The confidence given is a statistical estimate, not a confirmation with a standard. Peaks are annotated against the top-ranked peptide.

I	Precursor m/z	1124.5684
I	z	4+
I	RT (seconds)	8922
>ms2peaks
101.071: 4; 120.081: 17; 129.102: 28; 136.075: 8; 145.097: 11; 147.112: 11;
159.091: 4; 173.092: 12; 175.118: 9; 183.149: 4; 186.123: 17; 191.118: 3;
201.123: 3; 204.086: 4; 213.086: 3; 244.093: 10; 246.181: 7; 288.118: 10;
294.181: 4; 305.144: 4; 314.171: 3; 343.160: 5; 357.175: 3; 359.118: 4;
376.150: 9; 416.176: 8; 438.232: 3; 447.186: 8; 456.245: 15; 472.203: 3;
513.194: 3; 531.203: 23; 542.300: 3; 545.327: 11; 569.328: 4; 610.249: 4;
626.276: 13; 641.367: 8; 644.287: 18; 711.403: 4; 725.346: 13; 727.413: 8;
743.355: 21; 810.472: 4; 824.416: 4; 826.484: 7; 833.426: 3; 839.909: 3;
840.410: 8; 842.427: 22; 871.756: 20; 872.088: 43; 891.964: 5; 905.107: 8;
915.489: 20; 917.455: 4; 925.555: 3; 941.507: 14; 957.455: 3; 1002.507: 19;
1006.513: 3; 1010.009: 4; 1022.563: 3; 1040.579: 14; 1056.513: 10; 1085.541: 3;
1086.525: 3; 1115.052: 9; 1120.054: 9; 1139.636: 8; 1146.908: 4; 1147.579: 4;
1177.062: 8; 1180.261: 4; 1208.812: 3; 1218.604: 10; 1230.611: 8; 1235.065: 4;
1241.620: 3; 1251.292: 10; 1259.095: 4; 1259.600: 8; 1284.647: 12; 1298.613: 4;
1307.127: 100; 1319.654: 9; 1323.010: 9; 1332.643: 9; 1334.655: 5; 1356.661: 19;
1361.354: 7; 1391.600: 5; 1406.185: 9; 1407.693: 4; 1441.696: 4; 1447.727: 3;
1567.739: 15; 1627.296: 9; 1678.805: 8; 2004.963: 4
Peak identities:
101.071  immonium Q
120.081  immonium F
129.102  y1-H2O
136.075  immonium Y
145.097  a2
147.112  y1
159.091  immonium W
173.092  b2
186.123  internal GK
201.123  internal LS
244.093  internal DQ
288.118  b3
314.171  internal VVD
357.175  internal QDL
359.118  internal DQD
376.150  internal PYD
416.176  b4
447.186  internal PYDA
456.245  internal QDLV
472.203  internal DQDL
513.194  b5-H2O
531.203  b5
542.300  internal PLTMV
545.327  y5
610.249  internal PYDAY
626.276  b6-H2O
641.367  internal PLTMVV
644.287  b6
725.346  b7-H2O
743.355  b7
824.416  b8-H2O
833.426  b16-H2O^2
842.427  b8
871.756  y22^3
872.088  y22^3 isotope
891.964  b17^2
917.455  y8
941.507  b18^2
957.455  b9
1002.507  y17^2
1056.513  b10
1120.054  precursor-NH3^4
1146.908  y30^3
1177.062  y20^2
1241.620  b12
1251.292  y33^3
1298.613  y22-NH3^2
1307.127  y22^2
1356.661  y23^2
1406.185  y24^2
1627.296  y28^2
Shortlist: {"TADQDLVVDVGKPLTMVVPYDAYPKAEAEWFKENEPLSTK via the M+1 peak": 0.90}
Mods: none
Elemental formula: C204H313N47O65S
Calculated mass: 4493.2352 Da
From protein: Titin (TTN, Q8WZ42)
Residues: 13931-13970
Observed mass: 4494.244 Da (M+1 peak)

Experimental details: The biological material was derived from Homo sapiens. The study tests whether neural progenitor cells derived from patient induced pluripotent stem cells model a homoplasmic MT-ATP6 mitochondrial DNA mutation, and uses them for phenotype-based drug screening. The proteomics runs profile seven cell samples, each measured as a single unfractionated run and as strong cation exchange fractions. The sample: method: strong cation exchange fractionation; extract: strong cation exchange peptide fraction; fraction: SCX fraction 5. Cleaved with trypsin. Fragmented using HCD.